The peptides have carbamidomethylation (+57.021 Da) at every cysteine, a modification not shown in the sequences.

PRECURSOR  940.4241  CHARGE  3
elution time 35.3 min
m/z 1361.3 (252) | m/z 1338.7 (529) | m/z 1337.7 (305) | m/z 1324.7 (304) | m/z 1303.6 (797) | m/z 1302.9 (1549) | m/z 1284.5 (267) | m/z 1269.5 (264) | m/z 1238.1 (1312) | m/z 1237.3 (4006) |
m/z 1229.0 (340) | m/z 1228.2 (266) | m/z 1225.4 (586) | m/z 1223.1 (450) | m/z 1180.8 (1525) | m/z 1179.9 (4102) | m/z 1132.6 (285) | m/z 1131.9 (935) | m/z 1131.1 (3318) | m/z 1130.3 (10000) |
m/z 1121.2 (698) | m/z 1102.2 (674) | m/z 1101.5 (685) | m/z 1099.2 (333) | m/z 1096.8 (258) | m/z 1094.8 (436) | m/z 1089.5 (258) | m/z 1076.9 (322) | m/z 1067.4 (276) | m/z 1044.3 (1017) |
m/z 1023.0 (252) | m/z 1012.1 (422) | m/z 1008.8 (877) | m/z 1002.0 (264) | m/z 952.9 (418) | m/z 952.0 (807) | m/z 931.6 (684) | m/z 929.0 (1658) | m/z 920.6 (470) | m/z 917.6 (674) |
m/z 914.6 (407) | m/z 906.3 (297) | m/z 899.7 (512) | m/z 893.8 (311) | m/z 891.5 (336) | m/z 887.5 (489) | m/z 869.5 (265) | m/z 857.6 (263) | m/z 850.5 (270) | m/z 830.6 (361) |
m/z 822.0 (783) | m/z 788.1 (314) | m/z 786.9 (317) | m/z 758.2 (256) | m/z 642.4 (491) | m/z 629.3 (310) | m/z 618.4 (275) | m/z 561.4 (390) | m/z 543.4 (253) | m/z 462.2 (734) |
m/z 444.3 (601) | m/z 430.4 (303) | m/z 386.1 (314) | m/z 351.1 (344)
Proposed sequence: SGAMDVGDALEQMQEMPYKDLEYAK (firm, 99%)
Modified residues: none
Molecular formula: C120H187N29O43S3
Precursor mass error: +0.2 ppm
Backbone bonds with an ion: 9 of 24
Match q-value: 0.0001
Taxon: Eubacterium limosum
Observed mass: 2818.250 Da
Residues the ladder does not order: S1-A3, E11-D20, L21-K25
Peak assignments: 462.2 b5; 561.4 b6; 618.4 b7; 917.6 b10; 952.0 y15++; 1008.8 y16++; 1044.3 y17++; 1099.2 b20++; 1101.5 y18++; 1130.3 y19++; 1179.9 y20++; 1237.3 y21++; 1302.9 y22++

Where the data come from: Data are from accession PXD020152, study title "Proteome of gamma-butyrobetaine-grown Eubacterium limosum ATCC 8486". Origin (species): Eubacterium limosum. Recorded for this sample: strain: ATCC 8486; genome: CP019962.1; material: cells; treatment: gamma-butyrobetaine as growth substrate; dose: 50 mM; medium: defined anaerobic low salt medium. The digesting enzyme was trypsin. MS instrument: Orbitrap Fusion. Expect fragment mass errors of up to 0.5 m/z.